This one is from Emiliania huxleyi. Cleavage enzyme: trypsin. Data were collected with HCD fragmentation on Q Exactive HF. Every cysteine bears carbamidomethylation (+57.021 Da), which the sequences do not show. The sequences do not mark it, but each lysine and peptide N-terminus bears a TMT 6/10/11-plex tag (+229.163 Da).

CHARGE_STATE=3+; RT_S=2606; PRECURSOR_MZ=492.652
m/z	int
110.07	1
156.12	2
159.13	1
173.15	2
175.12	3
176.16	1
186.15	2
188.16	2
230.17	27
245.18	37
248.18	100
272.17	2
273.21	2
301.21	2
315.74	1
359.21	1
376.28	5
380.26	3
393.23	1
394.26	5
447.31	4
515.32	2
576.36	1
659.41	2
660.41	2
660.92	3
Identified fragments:
whole tag 230.17
y1 376.28
b3^2 394.26
y2 447.31
b1 301.21
b5^2 515.32
a1 273.21
y3 576.36
Candidate sequences: {"AKEIEAK": "85%"}
Molecular formula: C58[13C]12H121N12[15N]3O18
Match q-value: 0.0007